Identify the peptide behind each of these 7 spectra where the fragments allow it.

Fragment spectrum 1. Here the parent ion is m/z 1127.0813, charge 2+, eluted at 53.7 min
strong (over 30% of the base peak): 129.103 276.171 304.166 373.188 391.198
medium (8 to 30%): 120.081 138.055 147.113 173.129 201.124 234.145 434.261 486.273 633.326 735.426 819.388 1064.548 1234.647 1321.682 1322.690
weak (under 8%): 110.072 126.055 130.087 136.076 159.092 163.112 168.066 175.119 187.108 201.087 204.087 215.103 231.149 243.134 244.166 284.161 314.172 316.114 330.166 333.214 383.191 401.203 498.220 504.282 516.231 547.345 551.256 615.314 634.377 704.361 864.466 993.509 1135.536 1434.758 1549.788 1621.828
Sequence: (+57.02)-VFSLEADLSGIAEETSLTVSK
Posterior probability: 0.70
Labelled peaks:
120.081 imm(F)
129.103 a1+
130.087 y1-NH3+
147.113 y1+
173.129 int(SL-CO)
187.108 int(VS)
201.087 int(EA)
201.124 int(SL)
234.145 y2+
243.134 int(LE)
276.171 a2+
304.166 b2+
314.172 int(LEA)
316.114 int(EAD)
330.166 int(SLE)
333.214 y3+
373.188 b3-H2O+
391.198 b3+
401.203 int(SLEA)
434.261 y4+
486.273 b4-H2O+
504.282 b4+
547.345 y5+
615.314 b5-H2O+
633.326 b5+
634.377 y6+
704.361 b6+
735.426 y7+
819.388 b7+
864.466 y8+
993.509 y9+
1064.548 y10+
1234.647 y12+
1321.682 y13+
1322.690 y13+ isotope
1434.758 y14+
1549.788 y15+

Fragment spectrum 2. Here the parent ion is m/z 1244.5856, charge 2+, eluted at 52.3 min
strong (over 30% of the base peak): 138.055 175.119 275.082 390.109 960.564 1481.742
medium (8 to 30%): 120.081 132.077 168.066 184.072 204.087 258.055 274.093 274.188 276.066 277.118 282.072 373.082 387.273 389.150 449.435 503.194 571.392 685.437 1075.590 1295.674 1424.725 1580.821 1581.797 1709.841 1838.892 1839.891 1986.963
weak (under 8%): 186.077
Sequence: NC(+57.02)DLFEEVGEYD(+57.02)FQNALIVR
Posterior probability: 0.35
Could also be: NC(+57.02)DLFEEVGE(+57.02)YDFQNALIVR [0.20]
These differ only in where the modification sits.
Labelled peaks for the first candidate:
120.081 imm(F)
175.119 y1+
258.055 b2-NH3+
274.188 y2+
275.082 b2+
276.066 int(C(+57.02)D)
277.118 int(FE)
373.082 b3-NH3+
387.273 y3+
389.150 int(C(+57.02)DL)
390.109 b3+
503.194 b4+
571.392 y5+
685.437 y6+
960.564 y8+
1295.674 y10+
1424.725 y11+
1481.742 y12+
1580.821 y13+
1709.841 y14+
1838.892 y15+
1839.891 y15+ isotope

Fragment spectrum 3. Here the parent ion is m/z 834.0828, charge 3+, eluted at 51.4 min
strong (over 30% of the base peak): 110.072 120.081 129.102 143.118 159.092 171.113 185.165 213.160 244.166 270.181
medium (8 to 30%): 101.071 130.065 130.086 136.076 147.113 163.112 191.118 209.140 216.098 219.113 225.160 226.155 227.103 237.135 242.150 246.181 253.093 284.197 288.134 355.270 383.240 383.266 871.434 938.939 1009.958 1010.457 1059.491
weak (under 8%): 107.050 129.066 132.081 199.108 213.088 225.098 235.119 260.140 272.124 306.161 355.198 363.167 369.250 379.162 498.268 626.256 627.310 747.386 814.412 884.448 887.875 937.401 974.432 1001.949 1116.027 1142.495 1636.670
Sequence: no reliable match

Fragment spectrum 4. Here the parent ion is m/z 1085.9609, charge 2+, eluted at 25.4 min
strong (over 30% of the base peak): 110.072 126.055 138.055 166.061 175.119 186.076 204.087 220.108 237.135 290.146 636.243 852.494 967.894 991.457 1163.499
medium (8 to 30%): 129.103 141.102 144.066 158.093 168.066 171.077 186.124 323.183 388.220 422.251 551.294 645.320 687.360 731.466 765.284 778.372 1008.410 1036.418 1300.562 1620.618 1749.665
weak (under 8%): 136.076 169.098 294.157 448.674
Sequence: VHK(+57.02)EC(+57.02)C(+57.02)HGDLLEC(+57.02)ADDR
Posterior probability: 0.75
Labelled peaks:
110.072 imm(H)
158.093 y1-NH3+
175.119 y1+
237.135 b2+
290.146 y2+
323.183 int(HK(+57.02))
422.251 b3+
551.294 b4+
636.243 y5+
765.284 y6+
967.894 y15++
991.457 y8+
1008.410 b7+
1036.418 y16++
1163.499 y10+
1300.562 y11+
1620.618 y13+
1749.665 y14+

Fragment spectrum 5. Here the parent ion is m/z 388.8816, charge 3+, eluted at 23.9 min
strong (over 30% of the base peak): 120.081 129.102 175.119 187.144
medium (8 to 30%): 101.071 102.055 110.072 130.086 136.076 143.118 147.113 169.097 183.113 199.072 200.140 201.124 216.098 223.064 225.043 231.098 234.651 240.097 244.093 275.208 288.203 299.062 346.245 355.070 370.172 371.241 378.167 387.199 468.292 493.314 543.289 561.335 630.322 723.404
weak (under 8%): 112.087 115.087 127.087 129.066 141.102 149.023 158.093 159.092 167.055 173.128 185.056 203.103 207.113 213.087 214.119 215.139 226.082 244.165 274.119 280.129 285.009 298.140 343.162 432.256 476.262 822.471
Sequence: VNEVTEFAKK
Posterior probability: 0.99
PTMs: none
Formula: C52H85N13O17
Calculated mass: 1163.6186 Da
Precursor error: +3.7 ppm
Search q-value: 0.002
Labelled peaks:
102.055 imm(E)
120.081 imm(F)
129.102 y1-H2O+
130.086 y1-NH3+
147.113 y1+
214.119 b2+
275.208 y2+
343.162 b3+
346.245 y3+
378.167 int(TEF)
476.262 y8++
493.314 y4+
723.404 y6+
822.471 y7+

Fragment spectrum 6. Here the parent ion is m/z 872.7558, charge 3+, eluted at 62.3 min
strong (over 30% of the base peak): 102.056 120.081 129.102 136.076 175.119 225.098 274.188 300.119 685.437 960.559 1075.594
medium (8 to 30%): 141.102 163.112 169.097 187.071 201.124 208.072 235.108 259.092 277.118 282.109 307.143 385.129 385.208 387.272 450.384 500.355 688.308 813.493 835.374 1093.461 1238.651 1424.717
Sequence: (+57.02)-KNC(+57.02)DLFEEVGEYDFQNALIVR
Posterior probability: 0.50
Could also be: KNC(+57.02)D(+57.02)LFEEVGEYDFQNALIVR [0.20]
These differ only in where the modification sits.
Labelled peaks for the first candidate:
102.056 imm(E)
120.081 imm(F)
136.076 imm(Y)
175.119 y1+
187.071 int(GE)
259.092 int(EE)
274.188 y2+
277.118 int(FE)
387.272 y3+
500.355 y4+
685.437 y6+
688.308 b5+
813.493 y7+
835.374 b6+
960.559 y8+
1075.594 y9+
1093.461 b8+
1238.651 y10+
1424.717 y12+

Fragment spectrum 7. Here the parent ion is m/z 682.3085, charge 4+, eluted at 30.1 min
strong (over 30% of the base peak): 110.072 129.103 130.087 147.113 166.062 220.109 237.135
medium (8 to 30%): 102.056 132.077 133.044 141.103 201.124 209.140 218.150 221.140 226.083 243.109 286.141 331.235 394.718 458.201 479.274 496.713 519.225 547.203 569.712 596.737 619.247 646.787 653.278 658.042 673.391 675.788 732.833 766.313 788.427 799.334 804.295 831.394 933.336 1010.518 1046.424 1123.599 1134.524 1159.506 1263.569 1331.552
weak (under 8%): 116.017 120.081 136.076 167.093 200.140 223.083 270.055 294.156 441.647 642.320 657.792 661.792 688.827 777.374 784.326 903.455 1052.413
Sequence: VHK(+114.03)EC(+57.02)C(+57.02)HGDLLEC(+57.02)ADDRADLAK
Posterior probability: 0.85
PTMs: glutarylation on K3, carbamidomethylation on C5, carbamidomethylation on C6 and carbamidomethylation on C13
Formula: C110H176N34O41S3
Calculated mass: 2725.1894 Da
Precursor error: +5.7 ppm
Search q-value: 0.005
Labelled peaks:
102.056 imm(E)
110.072 imm(H)
129.103 y1-H2O+
130.087 y1-NH3+
133.044 imm(C(cam))
147.113 y1+
200.140 y2-H2O+
201.124 y2-NH3+
209.140 a2+
218.150 y2+
237.135 b2+
286.141 int(GDL)
331.235 y3+
394.718 y7++
458.201 int(ADDR)
619.247 b9++
675.788 b10++
688.827 y12++
788.427 y7+
799.334 b19+++
831.394 y15++
903.455 y8+
1134.524 y10+
1263.569 y11+

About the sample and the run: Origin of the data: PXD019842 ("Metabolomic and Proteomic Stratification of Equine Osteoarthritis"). Taxonomy: Equus caballus. Proteins were cut into peptides with trypsin. MS instrument: Q Exactive.